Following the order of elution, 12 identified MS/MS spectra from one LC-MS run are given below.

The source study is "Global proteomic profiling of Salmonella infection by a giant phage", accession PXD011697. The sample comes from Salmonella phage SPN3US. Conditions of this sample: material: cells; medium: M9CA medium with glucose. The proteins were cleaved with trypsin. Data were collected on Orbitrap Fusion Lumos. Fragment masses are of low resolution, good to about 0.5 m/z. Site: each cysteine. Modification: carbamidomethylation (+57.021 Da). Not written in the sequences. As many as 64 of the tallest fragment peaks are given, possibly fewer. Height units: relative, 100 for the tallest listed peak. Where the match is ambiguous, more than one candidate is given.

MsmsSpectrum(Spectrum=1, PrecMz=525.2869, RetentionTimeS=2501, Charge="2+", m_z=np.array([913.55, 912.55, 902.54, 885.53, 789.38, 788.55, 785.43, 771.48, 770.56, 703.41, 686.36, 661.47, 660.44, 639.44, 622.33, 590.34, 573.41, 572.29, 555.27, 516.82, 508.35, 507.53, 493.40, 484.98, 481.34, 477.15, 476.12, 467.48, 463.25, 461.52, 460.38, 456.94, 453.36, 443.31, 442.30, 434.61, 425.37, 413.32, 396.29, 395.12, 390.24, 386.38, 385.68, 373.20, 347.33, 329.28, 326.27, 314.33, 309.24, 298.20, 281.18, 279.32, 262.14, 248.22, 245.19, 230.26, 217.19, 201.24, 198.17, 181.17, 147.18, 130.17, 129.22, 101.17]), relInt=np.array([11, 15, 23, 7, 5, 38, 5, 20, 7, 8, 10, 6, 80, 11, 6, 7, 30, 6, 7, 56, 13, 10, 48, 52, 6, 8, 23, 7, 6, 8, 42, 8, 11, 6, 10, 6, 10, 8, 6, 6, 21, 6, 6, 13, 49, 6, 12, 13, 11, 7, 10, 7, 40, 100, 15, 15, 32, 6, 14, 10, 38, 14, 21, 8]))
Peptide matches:
- M[+15.9949]NQSLLVTK (prob. 99%)
PTMs: oxidation on M1 | Error: +0.5 ppm | Order not shown by the fragments: none
Fragment annotation:
| m/z | ion |
|---|---|
| 129.22 | y1-H2O |
| 147.18 | y1 |
| 245.19 | b2-NH3 |
| 248.22 | y2 |
| 262.14 | b2 |
| 329.28 | y3-H2O |
| 347.33 | y3 |
| 373.20 | b3-NH3 |
| 390.24 | b3 |
| 460.38 | y4 |
| 461.52 | y4 M+1 |
| 572.29 | b5-H2O |
| 573.41 | y5 |
| 590.34 | b5 |
| 660.44 | y6 |
| 661.47 | y6 M+1 |
| 686.36 | b6-NH3 |
| 703.41 | b6 |
| 770.56 | y7-H2O |
| 771.48 | y7-NH3 |
| 785.43 | b7-NH3 |
| 788.55 | y7 |
| 789.38 | y7 M+1 |
| 902.54 | y8 |

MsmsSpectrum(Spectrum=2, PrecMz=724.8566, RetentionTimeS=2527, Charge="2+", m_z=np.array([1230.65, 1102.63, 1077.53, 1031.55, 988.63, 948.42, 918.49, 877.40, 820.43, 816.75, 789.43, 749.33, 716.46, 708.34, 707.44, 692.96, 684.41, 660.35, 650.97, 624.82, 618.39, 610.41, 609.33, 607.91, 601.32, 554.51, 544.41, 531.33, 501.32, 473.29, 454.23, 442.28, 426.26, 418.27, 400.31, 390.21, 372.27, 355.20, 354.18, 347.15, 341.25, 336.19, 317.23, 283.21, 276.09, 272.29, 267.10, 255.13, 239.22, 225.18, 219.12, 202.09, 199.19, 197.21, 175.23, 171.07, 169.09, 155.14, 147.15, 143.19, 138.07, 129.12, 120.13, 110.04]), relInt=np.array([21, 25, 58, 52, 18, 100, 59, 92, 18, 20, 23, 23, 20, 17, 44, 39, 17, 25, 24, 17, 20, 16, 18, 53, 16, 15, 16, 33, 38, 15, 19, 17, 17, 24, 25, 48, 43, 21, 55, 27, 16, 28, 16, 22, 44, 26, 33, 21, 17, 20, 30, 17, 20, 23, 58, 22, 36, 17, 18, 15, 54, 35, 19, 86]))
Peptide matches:
- AM[+15.9949]QALEEEGVVTR (prob. 99%)
PTMs: oxidation on M2 | Error: +0.7 ppm | Order not shown by the fragments: A1-M2, E7-V11
Fragment annotation:
| m/z | ion |
|---|---|
| 175.23 | y1 |
| 219.12 | b2 |
| 276.09 | y2 |
| 347.15 | b3 |
| 390.21 | a4 |
| 418.27 | b4 |
| 531.33 | y5 or b5 |
| 660.35 | b6 or y6 |
| 789.43 | y7 |
| 918.49 | y8 |
| 1031.55 | y9 |
| 1102.63 | y10 |
| 1230.65 | y11 |

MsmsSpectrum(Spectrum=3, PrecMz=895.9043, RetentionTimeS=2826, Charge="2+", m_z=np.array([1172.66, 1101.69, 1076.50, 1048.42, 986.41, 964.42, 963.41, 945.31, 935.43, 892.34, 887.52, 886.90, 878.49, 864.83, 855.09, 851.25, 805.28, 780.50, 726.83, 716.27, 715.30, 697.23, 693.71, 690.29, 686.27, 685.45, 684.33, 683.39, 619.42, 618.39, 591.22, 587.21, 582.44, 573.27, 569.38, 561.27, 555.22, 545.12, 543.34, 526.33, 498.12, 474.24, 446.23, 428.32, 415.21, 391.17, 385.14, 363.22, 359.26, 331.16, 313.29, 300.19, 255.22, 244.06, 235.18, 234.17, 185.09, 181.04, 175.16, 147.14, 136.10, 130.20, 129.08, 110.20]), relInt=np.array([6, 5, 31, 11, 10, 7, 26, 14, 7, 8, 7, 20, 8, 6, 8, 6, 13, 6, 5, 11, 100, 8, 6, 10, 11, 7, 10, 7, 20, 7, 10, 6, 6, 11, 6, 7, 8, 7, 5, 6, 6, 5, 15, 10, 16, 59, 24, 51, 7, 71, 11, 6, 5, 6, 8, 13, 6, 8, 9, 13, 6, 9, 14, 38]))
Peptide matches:
- [-17.0265]-QAAHPMADSAIPGDDPSK (prob. 99%)
PTMs: cyclisation to pyroglutamate on the N-terminus | Error: -0.0 ppm | Order not shown by the fragments: Q1-H4, P5-M6
Fragment annotation:
| m/z | ion |
|---|---|
| 110.20 | H immonium |
| 129.08 | y1-H2O |
| 147.14 | y1 |
| 234.17 | y2 |
| 313.29 | y3-H2O |
| 331.16 | y3 |
| 363.22 | a4 |
| 391.17 | b4 |
| 446.23 | y4 |
| 543.34 | y5-H2O |
| 561.27 | y5 |
| 591.22 | a6 |
| 618.39 | y6 |
| 619.42 | b6 |
| 690.29 | b7 |
| 697.23 | y7-H2O |
| 715.30 | y7 |
| 716.27 | y7 M+1 |
| 805.28 | b8 |
| 886.90 | p-H2O^2+ |
| 892.34 | b9 |
| 935.43 | a10 |
| 945.31 | b10-H2O |
| 963.41 | b10 |
| 964.42 | b10 M+1 |
| 986.41 | y10 |
| 1076.50 | b11 |
| 1172.66 | y12 |

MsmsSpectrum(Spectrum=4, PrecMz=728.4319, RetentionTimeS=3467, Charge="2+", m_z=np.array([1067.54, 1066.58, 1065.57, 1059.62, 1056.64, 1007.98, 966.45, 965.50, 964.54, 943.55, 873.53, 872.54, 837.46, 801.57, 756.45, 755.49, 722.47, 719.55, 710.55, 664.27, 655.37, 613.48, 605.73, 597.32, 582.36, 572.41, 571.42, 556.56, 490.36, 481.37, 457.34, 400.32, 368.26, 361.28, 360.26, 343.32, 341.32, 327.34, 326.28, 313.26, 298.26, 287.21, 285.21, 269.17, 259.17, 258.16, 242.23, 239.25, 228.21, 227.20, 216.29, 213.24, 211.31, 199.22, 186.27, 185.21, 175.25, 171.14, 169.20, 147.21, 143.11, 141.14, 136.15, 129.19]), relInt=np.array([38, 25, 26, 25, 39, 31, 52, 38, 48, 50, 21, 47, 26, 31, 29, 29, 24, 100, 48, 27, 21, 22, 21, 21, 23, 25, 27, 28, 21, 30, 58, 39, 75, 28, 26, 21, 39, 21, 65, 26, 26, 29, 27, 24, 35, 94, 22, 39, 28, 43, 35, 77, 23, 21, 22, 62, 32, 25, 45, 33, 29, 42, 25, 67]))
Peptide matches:
- SKAILAAAGIAENVK (prob. 99%)
PTMs: none | Error: +2.4 ppm | Order not shown by the fragments: S1-K2, A8-E12, N13-V14
Fragment annotation:
| m/z | ion |
|---|---|
| 129.19 | y1-H2O |
| 147.21 | y1 |
| 199.22 | b2-NH3 |
| 216.29 | b2 |
| 269.17 | b3-H2O |
| 287.21 | b3 |
| 343.32 | y3-NH3 |
| 360.26 | y3 |
| 400.32 | b4 |
| 719.55 | p-H2O^2+ |
| 755.49 | a9 |
| 801.57 | y8 |
| 872.54 | y9 |
| 873.53 | y9 M+1 |
| 943.55 | y10 |
| 1056.64 | y11 |

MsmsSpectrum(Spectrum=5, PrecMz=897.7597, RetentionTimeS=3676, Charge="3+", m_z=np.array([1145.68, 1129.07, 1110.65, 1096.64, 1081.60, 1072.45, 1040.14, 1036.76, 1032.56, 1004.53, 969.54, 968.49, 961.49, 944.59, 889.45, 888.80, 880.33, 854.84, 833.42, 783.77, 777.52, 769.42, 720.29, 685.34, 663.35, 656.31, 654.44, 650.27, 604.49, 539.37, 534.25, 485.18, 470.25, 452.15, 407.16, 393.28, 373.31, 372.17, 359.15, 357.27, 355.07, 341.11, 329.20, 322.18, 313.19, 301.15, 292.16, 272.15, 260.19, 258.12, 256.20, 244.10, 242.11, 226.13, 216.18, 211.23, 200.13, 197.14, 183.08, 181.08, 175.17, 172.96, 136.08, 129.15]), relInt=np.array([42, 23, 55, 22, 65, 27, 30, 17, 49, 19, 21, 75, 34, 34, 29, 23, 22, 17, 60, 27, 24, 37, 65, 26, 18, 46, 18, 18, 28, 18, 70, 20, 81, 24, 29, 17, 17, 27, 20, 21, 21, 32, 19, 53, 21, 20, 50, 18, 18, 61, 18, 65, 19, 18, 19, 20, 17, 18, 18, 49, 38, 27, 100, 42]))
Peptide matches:
- DGAQLAALRPEIAQQTETM[+15.9949]EEAM[+15.9949]R (prob. 90%)
PTMs: oxidation on M19 and oxidation on M23 | Error: -2.5 ppm | Order not shown by the fragments: D1-G2, A6-E21
Fragment annotation:
| m/z | ion |
|---|---|
| 172.96 | b2 |
| 175.17 | y1 |
| 197.14 | y3^2+ |
| 216.18 | a3 |
| 226.13 | b3-H2O |
| 244.10 | b3 |
| 322.18 | y2 |
| 355.07 | b4-NH3 |
| 372.17 | b4 |
| 393.28 | y3 |
| 485.18 | b5 |

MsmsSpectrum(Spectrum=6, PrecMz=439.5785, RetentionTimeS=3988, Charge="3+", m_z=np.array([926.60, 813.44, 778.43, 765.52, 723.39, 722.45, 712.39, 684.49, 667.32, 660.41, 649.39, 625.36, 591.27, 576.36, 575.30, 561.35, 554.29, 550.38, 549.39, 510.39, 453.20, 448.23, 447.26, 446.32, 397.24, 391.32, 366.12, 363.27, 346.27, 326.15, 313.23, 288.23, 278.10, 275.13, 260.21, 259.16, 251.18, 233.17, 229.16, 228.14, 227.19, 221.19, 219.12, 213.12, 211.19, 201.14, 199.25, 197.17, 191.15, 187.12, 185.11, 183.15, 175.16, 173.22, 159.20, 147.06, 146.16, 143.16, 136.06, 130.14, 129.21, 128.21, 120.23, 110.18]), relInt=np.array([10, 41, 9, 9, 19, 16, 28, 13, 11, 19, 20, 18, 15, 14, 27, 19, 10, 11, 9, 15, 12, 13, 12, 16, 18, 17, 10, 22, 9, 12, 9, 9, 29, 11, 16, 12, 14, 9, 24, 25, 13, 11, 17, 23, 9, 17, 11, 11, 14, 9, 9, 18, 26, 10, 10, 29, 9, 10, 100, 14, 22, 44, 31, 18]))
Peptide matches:
- YGGLITSDLHLK (prob. 99%)
PTMs: none | Error: +0.1 ppm | Source protein: Uncharacterized protein (SPN3US_0249, G5DEZ2) | Order not shown by the fragments: Y1-G3
Fragment annotation:
| m/z | ion |
|---|---|
| 110.18 | H immonium |
| 136.06 | Y immonium |
| 147.06 | y1 |
| 199.25 | y3^2+ |
| 260.21 | y2 |
| 278.10 | b3 |
| 313.23 | y5^2+ |
| 397.24 | y3 |
| 510.39 | y4 |
| 625.36 | y5 |
| 712.39 | y6 |
| 813.44 | y7 |
| 926.60 | y8 |

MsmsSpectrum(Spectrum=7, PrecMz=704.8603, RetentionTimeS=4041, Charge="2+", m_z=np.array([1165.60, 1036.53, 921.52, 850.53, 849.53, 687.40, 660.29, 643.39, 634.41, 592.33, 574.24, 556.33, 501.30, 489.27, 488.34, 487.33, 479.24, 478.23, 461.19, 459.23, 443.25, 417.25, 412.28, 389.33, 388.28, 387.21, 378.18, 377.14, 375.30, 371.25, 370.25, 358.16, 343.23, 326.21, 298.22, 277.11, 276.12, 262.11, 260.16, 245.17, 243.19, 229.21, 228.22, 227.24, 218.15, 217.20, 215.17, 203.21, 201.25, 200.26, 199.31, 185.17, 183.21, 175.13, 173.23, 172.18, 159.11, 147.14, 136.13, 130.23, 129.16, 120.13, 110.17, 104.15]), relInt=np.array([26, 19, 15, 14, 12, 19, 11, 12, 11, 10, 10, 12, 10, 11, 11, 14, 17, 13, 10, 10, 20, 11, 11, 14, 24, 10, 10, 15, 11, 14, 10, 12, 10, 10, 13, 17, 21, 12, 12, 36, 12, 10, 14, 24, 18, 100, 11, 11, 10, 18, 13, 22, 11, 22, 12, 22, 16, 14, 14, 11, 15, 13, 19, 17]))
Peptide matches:
- MLEDASQFVQLK (prob. 99%)
PTMs: none | Error: -0.5 ppm | Order not shown by the fragments: M1-L2, E3-A5, S6-Q7
Fragment annotation:
| m/z | ion |
|---|---|
| 120.13 | F immonium |
| 129.16 | y1-H2O |
| 147.14 | y1 |
| 217.20 | a2 |
| 227.24 | b2-H2O |
| 243.19 | y2-NH3 |
| 245.17 | b2 |
| 260.16 | y2 |
| 370.25 | y3-H2O |
| 371.25 | y3-NH3 |
| 388.28 | y3 |
| 487.33 | y4 |
| 634.41 | y5 |
| 849.53 | y7 |

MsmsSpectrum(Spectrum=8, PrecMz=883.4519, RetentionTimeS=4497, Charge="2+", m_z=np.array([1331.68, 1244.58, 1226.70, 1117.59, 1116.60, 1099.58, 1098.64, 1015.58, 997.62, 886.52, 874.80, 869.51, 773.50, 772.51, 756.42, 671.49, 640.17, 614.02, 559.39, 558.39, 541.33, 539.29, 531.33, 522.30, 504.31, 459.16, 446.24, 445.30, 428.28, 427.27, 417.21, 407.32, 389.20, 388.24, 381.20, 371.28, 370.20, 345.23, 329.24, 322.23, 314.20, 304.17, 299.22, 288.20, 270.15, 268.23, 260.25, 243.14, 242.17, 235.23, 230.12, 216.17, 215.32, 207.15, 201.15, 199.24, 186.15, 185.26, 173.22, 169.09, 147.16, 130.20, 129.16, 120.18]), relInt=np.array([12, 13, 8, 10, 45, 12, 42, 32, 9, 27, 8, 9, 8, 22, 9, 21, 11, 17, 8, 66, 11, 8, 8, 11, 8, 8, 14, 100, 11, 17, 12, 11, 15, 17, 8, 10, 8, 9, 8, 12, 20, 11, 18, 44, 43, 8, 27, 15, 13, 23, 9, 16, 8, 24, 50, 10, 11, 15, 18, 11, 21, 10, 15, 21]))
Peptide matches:
- AESFSQTENTIIGQLK (prob. 99%)
PTMs: none | Error: -0.1 ppm | Source protein: Uncharacterized protein (SPN3US_0047, G5DEE0) | Order not shown by the fragments: A1-E2
Fragment annotation:
| m/z | ion |
|---|---|
| 120.18 | F immonium |
| 129.16 | y1-H2O |
| 147.16 | y1 |
| 173.22 | a2 |
| 201.15 | b2 |
| 242.17 | y2-H2O |
| 243.14 | y2-NH3 |
| 260.25 | y2 |
| 270.15 | b3-H2O |
| 288.20 | b3 |
| 370.20 | y3-H2O |
| 371.28 | y3-NH3 |
| 388.24 | y3 |
| 407.32 | a4 |
| 417.21 | b4-H2O |
| 427.27 | y4-H2O |
| 445.30 | y4 |
| 446.24 | y4 M+1 |
| 504.31 | b5-H2O |
| 522.30 | b5 |
| 541.33 | y5-NH3 |
| 558.39 | y5 |
| 559.39 | y5 M+1 |
| 671.49 | y6 |
| 772.51 | y7 |
| 773.50 | y7 M+1 |
| 869.51 | y8-NH3 |
| 886.52 | y8 |
| 997.62 | y9-H2O |
| 1015.58 | y9 |
| 1098.64 | y10-H2O |
| 1116.60 | y10 |
| 1117.59 | y10 M+1 |
| 1226.70 | y11-H2O |
| 1244.58 | y11 |
| 1331.68 | y12 |

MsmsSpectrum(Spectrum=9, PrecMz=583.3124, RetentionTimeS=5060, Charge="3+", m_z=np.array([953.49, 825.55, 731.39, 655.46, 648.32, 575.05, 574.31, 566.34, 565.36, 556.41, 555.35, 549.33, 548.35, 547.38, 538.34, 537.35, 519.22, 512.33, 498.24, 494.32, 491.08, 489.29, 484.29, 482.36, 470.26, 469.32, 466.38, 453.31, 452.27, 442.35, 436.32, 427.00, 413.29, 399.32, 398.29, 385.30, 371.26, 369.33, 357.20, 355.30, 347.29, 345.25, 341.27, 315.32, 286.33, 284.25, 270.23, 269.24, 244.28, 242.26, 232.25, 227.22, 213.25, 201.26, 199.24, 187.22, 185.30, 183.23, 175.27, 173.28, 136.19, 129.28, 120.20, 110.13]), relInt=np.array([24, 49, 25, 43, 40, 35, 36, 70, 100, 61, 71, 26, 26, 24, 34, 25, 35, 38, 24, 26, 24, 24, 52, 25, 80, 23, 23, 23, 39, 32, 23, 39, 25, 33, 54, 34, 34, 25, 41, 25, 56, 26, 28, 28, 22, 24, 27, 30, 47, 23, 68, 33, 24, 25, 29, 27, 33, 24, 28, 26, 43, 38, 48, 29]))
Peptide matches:
- CALFGVM[+15.9949]GAGLVGAIAPK (prob. 99%)
PTMs: oxidation on M7 | Error: -0.4 ppm | Order not shown by the fragments: C1-A2, F4-G5, G8-A9, G13-I15, P17-K18
Fragment annotation:
| m/z | ion |
|---|---|
| 120.20 | F immonium |
| 173.28 | b3^2+ |
| 232.25 | b2 |
| 244.28 | y2 |
| 315.32 | y3 |
| 345.25 | b3 |
| 413.29 | y9^2+ |
| 491.08 | b10^2+ |
| 538.34 | y6-H2O or b11-H2O^2+ |
| 547.38 | b11^2+ |
| 549.33 | b5 |
| 556.41 | y6 |
| 648.32 | b6 |
| 655.46 | y7 |
| 825.55 | y9 |
| 953.49 | y11 |

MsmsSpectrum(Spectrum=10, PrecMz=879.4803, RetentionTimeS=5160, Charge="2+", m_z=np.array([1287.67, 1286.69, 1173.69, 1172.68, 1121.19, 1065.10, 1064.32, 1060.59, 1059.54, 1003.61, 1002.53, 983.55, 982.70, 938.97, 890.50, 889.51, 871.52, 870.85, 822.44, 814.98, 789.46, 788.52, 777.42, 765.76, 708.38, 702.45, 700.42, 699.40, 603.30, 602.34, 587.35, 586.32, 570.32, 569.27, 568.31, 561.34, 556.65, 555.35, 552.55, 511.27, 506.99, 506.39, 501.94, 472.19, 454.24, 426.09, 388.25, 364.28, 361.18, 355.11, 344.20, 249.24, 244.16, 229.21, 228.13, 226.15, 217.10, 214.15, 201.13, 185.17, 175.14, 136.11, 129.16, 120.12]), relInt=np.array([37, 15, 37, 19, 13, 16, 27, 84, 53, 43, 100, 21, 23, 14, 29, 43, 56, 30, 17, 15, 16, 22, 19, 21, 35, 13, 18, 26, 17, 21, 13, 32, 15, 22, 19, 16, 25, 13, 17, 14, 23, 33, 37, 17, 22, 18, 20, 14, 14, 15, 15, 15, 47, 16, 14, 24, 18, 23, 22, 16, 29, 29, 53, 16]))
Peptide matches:
- DLDKNLGLTWTLNVR (prob. 99%)
PTMs: none | Error: -0.6 ppm | Source protein: Putative major capsid protein (SPN3US_0075, G5DEG8) | Order not shown by the fragments: D1-L2, T11-L12, N13-V14
Fragment annotation:
| m/z | ion |
|---|---|
| 175.14 | y1 |
| 201.13 | a2 |
| 229.21 | b2 |
| 344.20 | b3 |
| 388.25 | y3 |
| 454.24 | b4-H2O |
| 472.19 | b4 |
| 501.94 | y8^2+ |
| 568.31 | b5-H2O |
| 569.27 | b5-NH3 |
| 586.32 | b5 |
| 587.35 | b5 M+1 |
| 602.34 | y5 |
| 699.40 | b6 |
| 708.38 | y12^2+ |
| 788.52 | y6 |
| 870.85 | p-H2O^2+ |
| 889.51 | y7 |
| 890.50 | y7 M+1 |
| 1002.53 | y8 |
| 1003.61 | y8 M+1 |
| 1059.54 | y9 |
| 1172.68 | y10 |
| 1286.69 | y11 |

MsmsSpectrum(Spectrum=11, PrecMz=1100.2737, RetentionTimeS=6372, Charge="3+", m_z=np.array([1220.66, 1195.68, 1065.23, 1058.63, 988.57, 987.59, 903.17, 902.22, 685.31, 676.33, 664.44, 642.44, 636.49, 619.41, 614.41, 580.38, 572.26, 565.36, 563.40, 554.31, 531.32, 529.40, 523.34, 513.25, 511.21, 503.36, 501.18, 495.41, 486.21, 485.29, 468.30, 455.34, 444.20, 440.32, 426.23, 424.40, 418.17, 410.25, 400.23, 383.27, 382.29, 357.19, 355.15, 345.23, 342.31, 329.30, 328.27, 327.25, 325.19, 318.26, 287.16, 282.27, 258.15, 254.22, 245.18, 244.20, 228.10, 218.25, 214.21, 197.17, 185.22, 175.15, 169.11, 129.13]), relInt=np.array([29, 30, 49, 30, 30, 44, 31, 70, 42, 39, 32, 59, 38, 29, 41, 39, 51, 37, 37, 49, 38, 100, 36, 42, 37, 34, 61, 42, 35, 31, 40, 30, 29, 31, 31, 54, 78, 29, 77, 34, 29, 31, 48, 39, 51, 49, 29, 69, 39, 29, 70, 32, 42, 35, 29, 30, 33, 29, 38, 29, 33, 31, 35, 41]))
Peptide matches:
- MGSAALTATGPVLNVLPLAVNLHATEDLPTLAK (prob. 90%)
PTMs: none | Error: -0.4 ppm | Order not shown by the fragments: M1-A5, T7-L13, N14-L16, P17-L22, E26-D27, P29-L31, A32-K33
Fragment annotation:
| m/z | ion |
|---|---|
| 129.13 | y1-H2O |
| 218.25 | y2 |
| 418.17 | b5 |
| 444.20 | y8^2+ |
| 529.40 | y5 |
| 531.32 | b6 |
| 642.44 | y6 |
| 902.22 | y17^2+ |
| 987.59 | y9 |
| 988.57 | y9 M+1 |
| 1058.63 | y10 |
| 1065.23 | y20^2+ |
| 1195.68 | y11 |

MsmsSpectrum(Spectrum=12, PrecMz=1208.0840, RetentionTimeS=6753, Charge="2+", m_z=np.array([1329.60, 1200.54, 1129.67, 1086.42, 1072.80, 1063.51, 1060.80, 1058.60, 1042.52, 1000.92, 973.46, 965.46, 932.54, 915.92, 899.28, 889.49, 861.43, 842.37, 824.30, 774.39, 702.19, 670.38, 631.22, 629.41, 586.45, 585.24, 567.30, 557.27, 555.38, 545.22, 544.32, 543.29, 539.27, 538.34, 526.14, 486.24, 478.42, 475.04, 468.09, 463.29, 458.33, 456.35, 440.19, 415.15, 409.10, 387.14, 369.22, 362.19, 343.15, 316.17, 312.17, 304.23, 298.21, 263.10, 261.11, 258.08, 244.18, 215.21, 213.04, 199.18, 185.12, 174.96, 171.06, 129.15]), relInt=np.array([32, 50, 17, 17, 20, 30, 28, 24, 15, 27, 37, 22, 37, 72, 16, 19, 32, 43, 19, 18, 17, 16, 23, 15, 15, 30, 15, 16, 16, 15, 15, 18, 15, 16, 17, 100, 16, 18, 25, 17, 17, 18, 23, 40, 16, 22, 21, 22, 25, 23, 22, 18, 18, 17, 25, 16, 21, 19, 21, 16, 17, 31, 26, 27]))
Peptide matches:
- AVEDAVKEMLEHMASTLAQGER (prob. 99%)
PTMs: none | Error: -1.5 ppm | Order not shown by the fragments: A1-V2, E3-D4, K7-E8, T16-G20
Fragment annotation:
| m/z | ion |
|---|---|
| 171.06 | b2 |
| 174.96 | y1 |
| 304.23 | y2 |
| 343.15 | y3-H2O |
| 387.14 | a4 |
| 415.15 | b4 |
| 468.09 | b5-H2O |
| 486.24 | b5 |
| 557.27 | a6 |
| 567.30 | b6-H2O |
| 585.24 | b6 |
| 774.39 | y7 |
| 824.30 | b8-H2O |
| 842.37 | b8 |
| 861.43 | y8 |
| 915.92 | y16^2+ |
| 932.54 | y9 |
| 965.46 | y17^2+ |
| 973.46 | b9 |
| 1000.92 | y18^2+ |
| 1058.60 | y19^2+ or a10 |
| 1063.51 | y10 |
| 1086.42 | b10 |
| 1200.54 | y11 |
| 1329.60 | y12 |